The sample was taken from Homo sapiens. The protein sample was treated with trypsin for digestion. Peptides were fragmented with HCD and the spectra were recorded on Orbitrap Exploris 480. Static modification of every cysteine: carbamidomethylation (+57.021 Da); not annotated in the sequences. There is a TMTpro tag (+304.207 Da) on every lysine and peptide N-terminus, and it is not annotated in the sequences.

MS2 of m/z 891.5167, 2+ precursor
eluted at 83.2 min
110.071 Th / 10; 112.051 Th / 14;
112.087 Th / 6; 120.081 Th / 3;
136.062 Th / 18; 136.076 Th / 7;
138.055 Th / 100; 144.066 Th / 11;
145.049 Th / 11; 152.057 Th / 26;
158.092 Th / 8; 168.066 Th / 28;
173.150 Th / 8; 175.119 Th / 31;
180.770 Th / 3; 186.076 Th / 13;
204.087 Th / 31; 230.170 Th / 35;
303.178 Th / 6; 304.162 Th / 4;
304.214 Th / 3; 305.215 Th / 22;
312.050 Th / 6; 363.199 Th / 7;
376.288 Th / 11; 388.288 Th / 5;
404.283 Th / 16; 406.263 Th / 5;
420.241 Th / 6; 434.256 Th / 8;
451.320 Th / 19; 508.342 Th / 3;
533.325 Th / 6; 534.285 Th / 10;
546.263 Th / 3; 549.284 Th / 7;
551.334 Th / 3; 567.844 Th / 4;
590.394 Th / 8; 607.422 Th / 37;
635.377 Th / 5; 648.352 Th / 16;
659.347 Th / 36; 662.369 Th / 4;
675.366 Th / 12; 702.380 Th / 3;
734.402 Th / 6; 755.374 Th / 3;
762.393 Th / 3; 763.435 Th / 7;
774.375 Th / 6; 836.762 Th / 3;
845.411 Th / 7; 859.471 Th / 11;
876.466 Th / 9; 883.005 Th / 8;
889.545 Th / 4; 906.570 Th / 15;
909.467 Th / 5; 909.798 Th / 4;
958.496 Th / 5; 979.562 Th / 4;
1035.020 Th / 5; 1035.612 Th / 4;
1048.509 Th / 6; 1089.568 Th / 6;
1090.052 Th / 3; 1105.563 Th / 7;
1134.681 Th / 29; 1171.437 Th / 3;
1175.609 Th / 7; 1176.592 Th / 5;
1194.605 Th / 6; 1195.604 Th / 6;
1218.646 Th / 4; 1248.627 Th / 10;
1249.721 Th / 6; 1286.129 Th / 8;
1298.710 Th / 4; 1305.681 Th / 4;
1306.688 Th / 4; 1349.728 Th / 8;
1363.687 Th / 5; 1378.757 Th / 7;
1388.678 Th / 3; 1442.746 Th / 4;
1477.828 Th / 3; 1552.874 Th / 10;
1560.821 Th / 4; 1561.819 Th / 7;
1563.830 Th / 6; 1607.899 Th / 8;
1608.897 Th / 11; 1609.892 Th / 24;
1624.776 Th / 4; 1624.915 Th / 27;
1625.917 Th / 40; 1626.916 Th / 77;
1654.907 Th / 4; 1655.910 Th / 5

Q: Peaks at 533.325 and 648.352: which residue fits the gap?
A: The interval measures 115.027 and matches aspartate (D), residue mass 115.027.

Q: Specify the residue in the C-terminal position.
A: The residue is lysine (K).

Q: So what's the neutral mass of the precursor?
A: 1781.019 Da, found by subtracting 1.00728 from the m/z and multiplying the difference by 2.

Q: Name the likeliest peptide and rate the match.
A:
1. VEDVEALDRK	confident, 99%

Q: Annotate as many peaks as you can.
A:
  112.087 immonium R-NH3
  305.215 tag ion
  376.288 a1
  404.283 b1
  451.320 y1
  533.325 b2
  567.844 y7^2
  590.394 y2-NH3
  607.422 y2
  648.352 b3
  876.466 b5
  883.005 precursor-NH3^2
  889.545 y5-NH3
  906.570 y5
  1035.612 y6
  1134.681 y7
  1175.609 b8
  1378.757 y9